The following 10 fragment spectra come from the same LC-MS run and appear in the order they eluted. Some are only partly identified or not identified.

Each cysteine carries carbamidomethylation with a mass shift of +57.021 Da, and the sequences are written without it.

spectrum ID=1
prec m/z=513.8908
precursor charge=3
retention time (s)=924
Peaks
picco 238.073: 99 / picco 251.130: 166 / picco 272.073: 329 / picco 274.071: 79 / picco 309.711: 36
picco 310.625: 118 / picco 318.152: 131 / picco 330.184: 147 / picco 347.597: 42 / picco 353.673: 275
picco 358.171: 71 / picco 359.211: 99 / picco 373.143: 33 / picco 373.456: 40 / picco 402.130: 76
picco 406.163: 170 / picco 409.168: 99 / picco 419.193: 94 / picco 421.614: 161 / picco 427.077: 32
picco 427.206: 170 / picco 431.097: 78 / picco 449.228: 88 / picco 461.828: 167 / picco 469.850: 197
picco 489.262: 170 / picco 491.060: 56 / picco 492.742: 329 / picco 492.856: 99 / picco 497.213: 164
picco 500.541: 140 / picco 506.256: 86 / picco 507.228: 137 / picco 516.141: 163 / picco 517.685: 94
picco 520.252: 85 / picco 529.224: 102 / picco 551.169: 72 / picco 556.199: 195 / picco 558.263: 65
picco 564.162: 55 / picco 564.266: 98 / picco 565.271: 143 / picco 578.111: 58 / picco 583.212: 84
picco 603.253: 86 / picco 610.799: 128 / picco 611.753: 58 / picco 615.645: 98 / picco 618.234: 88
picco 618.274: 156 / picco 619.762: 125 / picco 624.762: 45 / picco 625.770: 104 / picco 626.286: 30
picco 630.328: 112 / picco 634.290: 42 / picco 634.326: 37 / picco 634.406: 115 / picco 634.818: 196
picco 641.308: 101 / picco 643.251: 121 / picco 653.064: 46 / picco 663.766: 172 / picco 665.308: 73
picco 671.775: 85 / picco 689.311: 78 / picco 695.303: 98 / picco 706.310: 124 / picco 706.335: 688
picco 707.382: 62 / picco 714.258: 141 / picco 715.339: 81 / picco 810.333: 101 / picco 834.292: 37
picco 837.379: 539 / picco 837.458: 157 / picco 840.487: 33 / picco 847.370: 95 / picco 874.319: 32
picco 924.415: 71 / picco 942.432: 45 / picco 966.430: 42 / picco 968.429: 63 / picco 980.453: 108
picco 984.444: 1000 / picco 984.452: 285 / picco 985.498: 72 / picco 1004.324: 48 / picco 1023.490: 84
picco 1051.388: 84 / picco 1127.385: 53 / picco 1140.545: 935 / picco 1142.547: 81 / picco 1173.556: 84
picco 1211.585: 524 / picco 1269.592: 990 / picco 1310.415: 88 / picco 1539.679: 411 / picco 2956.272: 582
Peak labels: 427.206 [y3 +HDR] | 564.266 [y4 +H] | 318.152 [y5^2+ +A] | 706.335 [y6 +A] | 353.673 [y6^2+] | 837.379 [y7 +M] | 419.193 [y7^2+] | 984.444 [y8 +F] | 1140.545 [y10 +GV] | 1211.585 [y11 +A] | 272.073 [b2 +[Gln->pyro-Glu]-QC] | 625.770 [b12^2+] | 618.274 [y5-NH3] | 689.311 [y6-NH3] | 966.430 [y8-H2O] | 626.286 [y12-NH3^2+] | 706.310 [y13-NH3^2+]
Top candidate: [Gln->pyro-Glu]-QCGAGVFMAAHHDR
P(correct): 99%

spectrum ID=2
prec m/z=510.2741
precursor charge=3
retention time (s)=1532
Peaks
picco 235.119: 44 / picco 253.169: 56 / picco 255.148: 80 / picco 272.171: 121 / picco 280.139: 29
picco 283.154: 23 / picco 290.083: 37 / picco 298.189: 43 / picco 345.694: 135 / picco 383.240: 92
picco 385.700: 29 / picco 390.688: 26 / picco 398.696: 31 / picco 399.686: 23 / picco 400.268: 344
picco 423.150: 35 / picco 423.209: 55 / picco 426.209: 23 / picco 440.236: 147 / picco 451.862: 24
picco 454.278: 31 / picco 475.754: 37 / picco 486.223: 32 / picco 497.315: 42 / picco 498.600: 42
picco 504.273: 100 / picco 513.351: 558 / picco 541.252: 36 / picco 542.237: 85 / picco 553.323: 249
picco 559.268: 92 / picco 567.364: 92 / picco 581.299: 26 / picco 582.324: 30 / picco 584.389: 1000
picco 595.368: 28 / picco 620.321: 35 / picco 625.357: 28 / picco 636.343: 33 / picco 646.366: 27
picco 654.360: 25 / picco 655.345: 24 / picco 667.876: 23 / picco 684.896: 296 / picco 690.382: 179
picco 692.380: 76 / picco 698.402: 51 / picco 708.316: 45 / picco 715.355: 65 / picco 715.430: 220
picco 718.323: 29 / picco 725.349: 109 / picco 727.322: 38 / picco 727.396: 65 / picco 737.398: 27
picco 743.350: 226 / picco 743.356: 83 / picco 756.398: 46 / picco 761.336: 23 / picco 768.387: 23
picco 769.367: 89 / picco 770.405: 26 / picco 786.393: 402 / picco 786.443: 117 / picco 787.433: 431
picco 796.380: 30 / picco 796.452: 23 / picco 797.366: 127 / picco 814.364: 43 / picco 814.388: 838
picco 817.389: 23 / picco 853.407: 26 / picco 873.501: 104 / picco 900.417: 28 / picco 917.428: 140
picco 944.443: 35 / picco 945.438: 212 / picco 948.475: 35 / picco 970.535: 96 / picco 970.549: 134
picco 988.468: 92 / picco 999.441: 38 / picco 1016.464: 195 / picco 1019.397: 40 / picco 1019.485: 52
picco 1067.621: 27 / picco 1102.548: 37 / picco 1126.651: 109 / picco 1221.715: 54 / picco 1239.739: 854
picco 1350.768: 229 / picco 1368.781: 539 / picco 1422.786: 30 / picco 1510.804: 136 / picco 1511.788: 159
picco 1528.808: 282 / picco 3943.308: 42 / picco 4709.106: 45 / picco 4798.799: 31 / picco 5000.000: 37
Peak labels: 272.171 [y2 +PR] | 400.268 [y3 +K] | 513.351 [y4 +I] | 584.389 [y5 +A] | 715.430 [y6 +M] | 873.501 [y8 +SA] | 970.549 [y9 +P] | 1126.651 [y10 +R] | 1239.739 [y11 +I] | 1368.781 [y12 +E] | 684.896 [y12^2+] | 290.083 [b2 +CE] | 559.268 [b4 +IR] | 280.139 [b4^2+] | 743.350 [b6 +PS] | 814.388 [b7 +A] | 945.438 [b8 +M] | 1016.464 [b9 +A] | 255.148 [y2-NH3] | 383.240 [y3-NH3] | 567.364 [y5-NH3] | 698.402 [y6-NH3] | 1221.715 [y11-H2O] | 1350.768 [y12-H2O] | 541.252 [b4-H2O] | 542.237 [b4-NH3] | 725.349 [b6-H2O] | 796.380 [b7-H2O] | 797.366 [b7-NH3] | 398.696 [b7-H2O^2+] | 999.441 [b9-NH3] | 620.321 [b11-H2O^2+] | 715.355 [a6] | 786.393 [a7] | 988.468 [a9] | 504.273 [precursor-H2O^3+] | 1528.808 [precursor] | 454.278 [int. IRPS]
Top candidate: CEIRPSAMAIKPR
P(correct): 50%
Alternative assignments: CELRPSAMAIKPR (50%)
Leucine and isoleucine cannot be told apart here.

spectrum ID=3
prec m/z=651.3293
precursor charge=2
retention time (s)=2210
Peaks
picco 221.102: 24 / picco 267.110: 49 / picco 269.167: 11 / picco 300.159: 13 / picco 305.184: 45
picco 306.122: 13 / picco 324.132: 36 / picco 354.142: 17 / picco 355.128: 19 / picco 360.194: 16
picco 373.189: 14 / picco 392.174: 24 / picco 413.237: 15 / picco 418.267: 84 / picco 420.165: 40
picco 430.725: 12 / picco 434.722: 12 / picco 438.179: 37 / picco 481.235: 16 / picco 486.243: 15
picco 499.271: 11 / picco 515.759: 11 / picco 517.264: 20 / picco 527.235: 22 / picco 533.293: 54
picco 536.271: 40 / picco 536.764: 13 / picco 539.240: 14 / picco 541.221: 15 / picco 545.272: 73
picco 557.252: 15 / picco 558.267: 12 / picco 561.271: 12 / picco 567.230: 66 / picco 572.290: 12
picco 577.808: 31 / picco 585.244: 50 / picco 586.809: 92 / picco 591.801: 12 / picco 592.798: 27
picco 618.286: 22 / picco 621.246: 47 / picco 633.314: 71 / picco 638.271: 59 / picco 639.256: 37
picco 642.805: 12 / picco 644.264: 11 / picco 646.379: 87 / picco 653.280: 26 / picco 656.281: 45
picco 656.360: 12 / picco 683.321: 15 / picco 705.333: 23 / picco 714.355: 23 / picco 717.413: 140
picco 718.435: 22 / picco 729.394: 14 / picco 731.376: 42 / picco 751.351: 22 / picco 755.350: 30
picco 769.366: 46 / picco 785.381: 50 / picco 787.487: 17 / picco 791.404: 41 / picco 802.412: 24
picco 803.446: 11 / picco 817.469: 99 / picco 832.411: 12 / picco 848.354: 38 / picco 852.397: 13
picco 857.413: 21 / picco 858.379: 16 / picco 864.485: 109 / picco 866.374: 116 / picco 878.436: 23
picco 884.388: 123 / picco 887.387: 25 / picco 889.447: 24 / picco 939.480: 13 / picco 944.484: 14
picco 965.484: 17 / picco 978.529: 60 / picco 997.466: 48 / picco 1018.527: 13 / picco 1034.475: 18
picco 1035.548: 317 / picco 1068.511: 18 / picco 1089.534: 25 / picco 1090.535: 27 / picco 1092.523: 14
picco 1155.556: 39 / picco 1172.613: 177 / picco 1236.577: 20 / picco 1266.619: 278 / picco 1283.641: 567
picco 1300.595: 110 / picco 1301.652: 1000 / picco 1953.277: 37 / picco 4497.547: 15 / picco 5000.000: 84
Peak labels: 305.184 [y3 +ASK] | 418.267 [y4 +L] | 533.293 [y5 +D] | 646.379 [y6 +L] | 717.413 [y7 +A] | 864.485 [y8 +F] | 978.529 [y9 +N] | 1035.548 [y10 +G] | 1172.613 [y11 +H] | 586.809 [y11^2+] | 267.110 [b2 +EH] | 324.132 [b3 +G] | 438.179 [b4 +N] | 585.244 [b5 +F] | 656.281 [b6 +A] | 769.366 [b7 +L] | 884.388 [b8 +D] | 997.466 [b9 +L] | 1068.511 [b10 +A] | 1155.556 [b11 +S] | 1018.527 [y10-NH3] | 577.808 [y11-H2O^2+] | 306.122 [b3-H2O] | 420.165 [b4-H2O] | 567.230 [b5-H2O] | 638.271 [b6-H2O] | 639.256 [b6-NH3] | 751.351 [b7-H2O] | 866.374 [b8-H2O] | 557.252 [a5] | 1301.652 [precursor] | 300.159 [int. ALD]
Top candidate: EHGNFALDLASK
P(correct): 99%

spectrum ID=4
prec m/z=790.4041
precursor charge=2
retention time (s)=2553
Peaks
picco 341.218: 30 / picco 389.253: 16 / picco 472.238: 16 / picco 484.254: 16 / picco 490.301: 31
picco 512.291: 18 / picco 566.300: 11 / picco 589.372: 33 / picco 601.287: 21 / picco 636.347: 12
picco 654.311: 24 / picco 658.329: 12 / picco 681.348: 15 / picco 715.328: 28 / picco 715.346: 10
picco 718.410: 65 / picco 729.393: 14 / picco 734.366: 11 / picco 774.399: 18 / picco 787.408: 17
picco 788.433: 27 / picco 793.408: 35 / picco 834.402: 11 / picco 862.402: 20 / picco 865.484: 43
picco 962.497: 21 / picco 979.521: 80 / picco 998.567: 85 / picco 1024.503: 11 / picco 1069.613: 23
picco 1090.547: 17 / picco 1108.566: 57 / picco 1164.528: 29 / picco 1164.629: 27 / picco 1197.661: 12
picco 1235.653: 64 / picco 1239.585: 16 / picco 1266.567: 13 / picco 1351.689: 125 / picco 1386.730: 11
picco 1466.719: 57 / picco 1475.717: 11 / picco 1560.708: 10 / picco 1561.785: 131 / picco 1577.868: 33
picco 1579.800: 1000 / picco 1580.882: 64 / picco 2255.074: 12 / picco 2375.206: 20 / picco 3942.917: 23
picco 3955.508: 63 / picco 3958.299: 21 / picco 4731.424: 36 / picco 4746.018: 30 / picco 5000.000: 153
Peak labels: 389.253 [y3 +TLR] | 490.301 [y4 +T] | 589.372 [y5 +V] | 718.410 [y6 +E] | 865.484 [y7 +F] | 979.521 [y8 +N] | 1108.566 [y9 +E] | 1351.689 [y11 +DK] | 1466.719 [y12 +D] | 472.238 [b4] | 601.287 [b5 +E] | 715.328 [b6 +N] | 862.402 [b7 +F] | 962.497 [y8-NH3] | 1090.547 [y9-H2O] | 834.402 [a7] | 1579.800 [precursor]
Top candidate: LDDKENFEVTTLR
P(correct): 50%
Alternative assignments: IDDKENFEVTTLR (50%)
Leucine and isoleucine cannot be told apart here.
Likely co-fragmented peptide: VVGQQAPIFTQAPPK [z=2] - 341.218 [y3] | 788.433 [y7] | 998.567 [y9] | 1069.613 [y10] | 1197.661 [y11]

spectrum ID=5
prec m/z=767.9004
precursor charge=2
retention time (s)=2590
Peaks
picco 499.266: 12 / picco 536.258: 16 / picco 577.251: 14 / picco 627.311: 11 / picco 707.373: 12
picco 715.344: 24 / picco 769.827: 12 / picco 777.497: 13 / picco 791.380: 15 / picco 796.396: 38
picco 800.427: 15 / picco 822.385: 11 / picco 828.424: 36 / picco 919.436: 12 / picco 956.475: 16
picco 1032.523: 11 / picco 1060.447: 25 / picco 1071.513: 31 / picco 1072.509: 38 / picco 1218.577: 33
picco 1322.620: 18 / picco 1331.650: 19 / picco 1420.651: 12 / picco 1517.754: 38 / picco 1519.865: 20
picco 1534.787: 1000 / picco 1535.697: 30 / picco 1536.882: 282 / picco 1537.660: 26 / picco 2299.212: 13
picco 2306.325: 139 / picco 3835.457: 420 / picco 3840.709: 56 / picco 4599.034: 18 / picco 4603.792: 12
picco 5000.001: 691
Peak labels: 707.373 [y6] | 499.266 [b4] | 715.344 [b6 +ES] | 828.424 [b7 +L] | 956.475 [b8 +Q] | 1071.513 [b9 +D] | 536.258 [b9^2+] | 1218.577 [b10 +F] | 1331.650 [b11 +I] | 800.427 [a7] | 1534.787 [precursor] | 1072.509 [b9 iso1]
Top candidate: RVENESLQDFIGK
P(correct): 90%

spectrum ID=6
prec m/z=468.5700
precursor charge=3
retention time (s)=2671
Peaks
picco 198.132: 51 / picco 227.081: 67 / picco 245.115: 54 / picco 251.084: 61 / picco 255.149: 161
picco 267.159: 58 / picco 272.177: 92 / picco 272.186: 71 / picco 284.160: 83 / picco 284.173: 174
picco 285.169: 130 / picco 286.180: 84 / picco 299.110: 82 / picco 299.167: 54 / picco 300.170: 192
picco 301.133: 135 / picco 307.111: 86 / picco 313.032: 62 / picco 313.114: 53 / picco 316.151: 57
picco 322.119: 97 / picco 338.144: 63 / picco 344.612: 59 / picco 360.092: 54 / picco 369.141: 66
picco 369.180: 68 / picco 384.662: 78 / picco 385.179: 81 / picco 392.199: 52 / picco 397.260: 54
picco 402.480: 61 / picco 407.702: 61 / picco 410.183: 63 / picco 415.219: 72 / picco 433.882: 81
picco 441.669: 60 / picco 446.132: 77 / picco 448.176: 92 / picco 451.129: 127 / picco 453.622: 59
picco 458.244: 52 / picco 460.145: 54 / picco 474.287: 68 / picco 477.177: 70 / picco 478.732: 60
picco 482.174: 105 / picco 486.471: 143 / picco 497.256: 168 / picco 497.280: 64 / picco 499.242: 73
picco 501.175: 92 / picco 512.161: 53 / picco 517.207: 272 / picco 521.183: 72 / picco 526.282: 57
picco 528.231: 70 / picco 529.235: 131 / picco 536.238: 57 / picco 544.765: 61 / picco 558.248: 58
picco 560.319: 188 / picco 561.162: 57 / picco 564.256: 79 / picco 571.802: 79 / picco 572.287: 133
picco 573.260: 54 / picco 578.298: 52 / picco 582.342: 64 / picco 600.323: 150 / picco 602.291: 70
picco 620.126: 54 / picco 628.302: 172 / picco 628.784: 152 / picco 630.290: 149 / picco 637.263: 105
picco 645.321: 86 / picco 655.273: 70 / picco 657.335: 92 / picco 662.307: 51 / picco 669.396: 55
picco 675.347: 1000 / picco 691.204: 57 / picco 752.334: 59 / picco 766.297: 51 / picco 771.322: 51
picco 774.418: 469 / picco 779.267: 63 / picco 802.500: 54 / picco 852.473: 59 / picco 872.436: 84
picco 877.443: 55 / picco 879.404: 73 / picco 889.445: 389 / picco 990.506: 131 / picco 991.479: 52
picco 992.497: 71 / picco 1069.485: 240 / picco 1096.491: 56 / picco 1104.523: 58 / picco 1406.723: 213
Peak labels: 284.173 [y2 +HK] | 397.260 [y3 +I] | 560.319 [y4 +Y] | 675.347 [y5 +D] | 774.418 [y6 +V] | 889.445 [y7 +D] | 990.506 [y8 +T] | 1104.523 [y9 +N] | 300.170 [b2 +LW] | 630.290 [b5 +NTD] | 657.335 [y5-H2O] | 497.256 [b4-H2O] | 272.177 [a2] | 602.291 [a5] | 316.151 [int. TDV] | 517.207 [int. WNTD]
Top candidate: LWNTDVDYIHK
P(correct): 99%

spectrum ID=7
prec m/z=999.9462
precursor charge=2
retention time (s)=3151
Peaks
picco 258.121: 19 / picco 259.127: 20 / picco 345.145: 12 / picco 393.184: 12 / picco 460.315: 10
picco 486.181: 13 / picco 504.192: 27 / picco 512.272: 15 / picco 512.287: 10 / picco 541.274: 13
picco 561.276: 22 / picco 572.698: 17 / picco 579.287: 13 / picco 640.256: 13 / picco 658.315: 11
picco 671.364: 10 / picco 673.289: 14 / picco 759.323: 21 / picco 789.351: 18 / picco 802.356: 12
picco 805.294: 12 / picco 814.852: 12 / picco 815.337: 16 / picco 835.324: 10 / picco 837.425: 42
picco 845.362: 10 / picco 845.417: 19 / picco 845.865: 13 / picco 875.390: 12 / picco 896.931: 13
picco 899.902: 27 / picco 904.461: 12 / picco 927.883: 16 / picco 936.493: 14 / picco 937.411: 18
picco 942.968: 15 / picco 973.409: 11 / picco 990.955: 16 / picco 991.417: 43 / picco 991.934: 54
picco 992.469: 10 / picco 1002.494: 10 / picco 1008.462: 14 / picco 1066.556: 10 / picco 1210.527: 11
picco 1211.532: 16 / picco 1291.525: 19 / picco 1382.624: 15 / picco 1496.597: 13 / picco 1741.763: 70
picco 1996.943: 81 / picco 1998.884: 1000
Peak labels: 561.276 [y4] | 845.417 [y6 +HF] | 1008.462 [y7 +Y] | 814.852 [y13^2+] | 1741.763 [y14 +I] | 258.121 [b2 +WA] | 991.417 [b9] | 1291.525 [b11 +YH] | 845.362 [b14^2+ +FHN] | 1496.597 [y12-NH3] | 973.409 [b9-H2O] | 990.955 [precursor-H2O^2+] | 1998.884 [precursor] | 845.865 [b14^2+ iso1]
Top candidate: WAIDM[Oxidation]ATADYHFHNYK
P(correct): 90%

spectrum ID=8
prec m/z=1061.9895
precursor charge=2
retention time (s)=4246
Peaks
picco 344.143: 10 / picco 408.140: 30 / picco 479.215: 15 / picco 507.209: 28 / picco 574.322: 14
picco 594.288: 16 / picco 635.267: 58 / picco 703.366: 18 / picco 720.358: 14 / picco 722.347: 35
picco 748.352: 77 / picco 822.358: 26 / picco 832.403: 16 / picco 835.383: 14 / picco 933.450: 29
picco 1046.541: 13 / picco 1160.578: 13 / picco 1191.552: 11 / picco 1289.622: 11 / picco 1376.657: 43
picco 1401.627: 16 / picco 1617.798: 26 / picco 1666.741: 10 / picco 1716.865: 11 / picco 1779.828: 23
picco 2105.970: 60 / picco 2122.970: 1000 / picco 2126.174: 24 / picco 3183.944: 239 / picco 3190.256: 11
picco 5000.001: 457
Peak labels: 822.358 [y6] | 1401.627 [y11] | 1666.741 [y14 +HGA] | 1779.828 [y15 +L] | 344.143 [b3 +DLD] | 594.288 [b5 +LH] | 722.347 [b7 +GA] | 2122.970 [precursor]
Top candidate: DLDLHGAPYGYVPFCENR
P(correct): 90%

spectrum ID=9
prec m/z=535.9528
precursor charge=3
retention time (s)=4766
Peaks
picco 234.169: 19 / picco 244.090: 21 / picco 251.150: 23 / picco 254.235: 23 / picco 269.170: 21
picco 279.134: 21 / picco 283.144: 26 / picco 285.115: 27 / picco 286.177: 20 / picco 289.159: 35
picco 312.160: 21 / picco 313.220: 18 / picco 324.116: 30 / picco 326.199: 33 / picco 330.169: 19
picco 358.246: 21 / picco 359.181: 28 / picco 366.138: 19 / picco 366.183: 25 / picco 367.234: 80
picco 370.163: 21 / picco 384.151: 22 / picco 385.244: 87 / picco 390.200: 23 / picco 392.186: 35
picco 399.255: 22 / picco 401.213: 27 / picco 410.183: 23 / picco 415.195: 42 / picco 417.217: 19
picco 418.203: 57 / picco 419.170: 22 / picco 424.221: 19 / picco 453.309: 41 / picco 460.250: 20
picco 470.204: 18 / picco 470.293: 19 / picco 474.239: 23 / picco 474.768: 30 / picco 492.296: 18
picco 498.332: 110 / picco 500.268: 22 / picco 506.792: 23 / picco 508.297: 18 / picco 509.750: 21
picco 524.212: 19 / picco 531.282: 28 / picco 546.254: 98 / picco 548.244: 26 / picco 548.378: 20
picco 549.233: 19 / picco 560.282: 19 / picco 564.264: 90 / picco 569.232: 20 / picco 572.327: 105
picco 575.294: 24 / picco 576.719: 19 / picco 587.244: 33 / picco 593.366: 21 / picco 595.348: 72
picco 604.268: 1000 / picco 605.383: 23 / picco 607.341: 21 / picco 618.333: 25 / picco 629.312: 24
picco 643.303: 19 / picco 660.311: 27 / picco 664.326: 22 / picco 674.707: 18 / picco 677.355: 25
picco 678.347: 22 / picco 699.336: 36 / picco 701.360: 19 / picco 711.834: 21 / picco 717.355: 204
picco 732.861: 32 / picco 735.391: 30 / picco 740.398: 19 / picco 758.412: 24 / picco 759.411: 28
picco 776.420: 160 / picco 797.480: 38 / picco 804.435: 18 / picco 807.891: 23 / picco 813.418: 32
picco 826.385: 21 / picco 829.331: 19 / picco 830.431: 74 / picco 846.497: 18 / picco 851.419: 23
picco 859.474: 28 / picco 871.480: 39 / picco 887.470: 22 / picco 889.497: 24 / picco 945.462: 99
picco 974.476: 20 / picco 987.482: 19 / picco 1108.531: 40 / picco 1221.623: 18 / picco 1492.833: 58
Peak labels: 289.159 [y2 +NR] | 418.203 [y3 +E] | 604.268 [y5 +GE] | 717.355 [y6 +L] | 359.181 [y6^2+] | 830.431 [y7 +L] | 945.462 [y8 +D] | 1108.531 [y9 +Y] | 1221.623 [y10 +I] | 385.244 [b4] | 498.332 [b5 +I] | 776.420 [b7 +YD] | 889.497 [b8 +L] | 587.244 [y5-NH3] | 699.336 [y6-H2O] | 813.418 [y7-NH3] | 546.254 [y9-NH3^2+] | 367.234 [b4-H2O] | 758.412 [b7-H2O] | 871.480 [b8-H2O] | 244.090 [int. EN] | 286.177 [int. ITA]
Top candidate: VITAIYDLLGEENR
P(correct): 99%

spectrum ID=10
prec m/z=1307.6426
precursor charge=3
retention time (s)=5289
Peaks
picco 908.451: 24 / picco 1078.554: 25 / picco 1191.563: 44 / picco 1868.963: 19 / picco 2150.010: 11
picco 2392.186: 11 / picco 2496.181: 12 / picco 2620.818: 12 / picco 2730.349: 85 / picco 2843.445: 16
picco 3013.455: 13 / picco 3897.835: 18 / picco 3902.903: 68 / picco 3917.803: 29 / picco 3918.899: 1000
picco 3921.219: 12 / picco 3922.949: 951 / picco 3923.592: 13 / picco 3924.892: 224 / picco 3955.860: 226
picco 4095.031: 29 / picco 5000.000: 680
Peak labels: 908.451 [y8] | 1078.554 [y10 +GL] | 2730.349 [y25] | 2843.445 [y26 +I] | 1191.563 [b11] | 2150.010 [b20] | 2496.181 [b23 +FQA] | 3013.455 [b28]
Top candidate: SGNADVYKNEIPGGQYTNLQFQAFSLGLGSQFENVK
P(correct): 60%

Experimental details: Species: Adineta vaga. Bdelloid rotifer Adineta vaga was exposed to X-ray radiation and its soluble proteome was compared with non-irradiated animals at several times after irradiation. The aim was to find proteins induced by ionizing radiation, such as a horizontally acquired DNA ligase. Sample conditions: material: whole animal soluble protein extract. The proteins had been digested by trypsin. Data were collected on timsTOF Pro.